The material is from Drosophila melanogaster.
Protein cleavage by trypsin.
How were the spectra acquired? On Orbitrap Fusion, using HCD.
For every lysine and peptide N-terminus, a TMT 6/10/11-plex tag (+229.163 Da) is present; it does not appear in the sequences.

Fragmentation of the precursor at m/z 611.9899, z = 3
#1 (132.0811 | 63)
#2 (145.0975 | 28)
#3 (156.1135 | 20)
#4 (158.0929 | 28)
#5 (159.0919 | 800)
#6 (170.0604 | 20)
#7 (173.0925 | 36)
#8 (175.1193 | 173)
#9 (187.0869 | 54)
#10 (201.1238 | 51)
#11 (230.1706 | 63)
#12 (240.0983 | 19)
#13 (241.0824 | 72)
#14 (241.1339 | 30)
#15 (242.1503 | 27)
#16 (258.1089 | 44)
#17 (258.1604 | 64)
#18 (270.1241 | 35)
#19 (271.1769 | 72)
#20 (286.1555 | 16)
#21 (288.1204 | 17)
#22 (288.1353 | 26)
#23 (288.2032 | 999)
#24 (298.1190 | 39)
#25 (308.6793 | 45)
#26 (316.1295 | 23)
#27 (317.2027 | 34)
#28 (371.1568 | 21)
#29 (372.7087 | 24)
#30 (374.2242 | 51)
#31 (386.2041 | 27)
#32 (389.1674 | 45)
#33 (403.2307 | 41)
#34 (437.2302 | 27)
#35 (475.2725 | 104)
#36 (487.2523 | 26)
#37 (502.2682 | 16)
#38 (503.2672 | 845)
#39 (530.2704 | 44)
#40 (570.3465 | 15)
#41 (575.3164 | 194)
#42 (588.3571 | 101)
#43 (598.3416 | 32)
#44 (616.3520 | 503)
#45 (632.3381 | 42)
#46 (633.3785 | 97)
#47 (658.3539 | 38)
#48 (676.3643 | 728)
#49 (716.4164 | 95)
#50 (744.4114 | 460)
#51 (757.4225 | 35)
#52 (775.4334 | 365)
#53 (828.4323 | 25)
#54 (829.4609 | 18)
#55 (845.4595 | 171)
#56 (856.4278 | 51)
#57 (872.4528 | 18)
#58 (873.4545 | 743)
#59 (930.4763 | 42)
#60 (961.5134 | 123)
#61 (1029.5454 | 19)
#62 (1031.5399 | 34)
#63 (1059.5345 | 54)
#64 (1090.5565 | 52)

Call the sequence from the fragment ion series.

The precursor at m/z 611.9899, charge 3+, has a neutral mass of 1832.948 Da.

y fragments, read from the C-terminus, starting with one water and one proton (19.018):
y1 175.1193: +156.1015 = R
y2 288.2032: +113.0839 = L/I
y3 403.2307: +115.0275 = D
y5 575.3164: +172.0857 = a gap that could be A + T
y6 676.3643: +101.0479 = T
y7 775.4334: +99.0691 = V
y8 961.5134: +186.0800 = W
y9 1090.5565: +129.0431 = E
The gap from the last y ion to the whole peptide (MH+) is 743.40, which corresponds to an unread stretch

In the b series, reading runs from the N-terminus and begins at a proton (1.007):
b1 317.2027: +316.1954 = S with the terminal +229.16
b2 374.2242: +57.0215 = G
b3 503.2672: +129.0430 = E
b4 616.3520: +113.0848 = L/I
b5 744.4114: +128.0594 = Q
b6 873.4545: +129.0431 = E
b7 1059.5345: +186.0800 = W

These steps get as far as SGELQEWVT(172.0857 Da)DLR, leaving the gaps open. L is written for L/I.

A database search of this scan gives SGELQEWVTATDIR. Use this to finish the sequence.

The gap of 172.0857 is AT, calculated 172.085.
Peptide mass: 1832.947 Da (calculated).

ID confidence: 99%
Annotation: 175.1193 y1 | 288.2032 y2 | 403.2307 y3 | 575.3164 y5 | 676.3643 y6 | 775.4334 y7 | 961.5134 y8 | 1090.5565 y9 | 317.2027 b1 | 374.2242 b2 | 503.2672 b3 | 616.3520 b4 | 744.4114 b5 | 873.4545 b6 | 1059.5345 b7 | 158.0929 y1-NH3 | 271.1769 y2-NH3 | 386.2041 y3-NH3 | 487.2523 y4-NH3 | 658.3539 y6-H2O | 757.4225 y7-H2O | 598.3416 b4-H2O | 856.4278 b6-NH3 | 475.2725 a3 | 588.3571 a4 | 716.4164 a5 | 845.4595 a6 | 1031.5399 a7 | 145.0975 int(TA-CO) | 173.0925 int(TA) | 201.1238 int(VT) | 240.0983 int(QE-H2O) | 242.1503 int(LQ) | 258.1089 int(QE) | 258.1604 int(WV-CO) | 286.1555 int(WV) | 288.1204 int(ATD) | 288.1353 int(EW-CO) | 298.1190 int(EW-H2O) | 316.1295 int(EW) | 389.1674 int(TATD) | 159.0919 imm. W | 230.1706 intact tag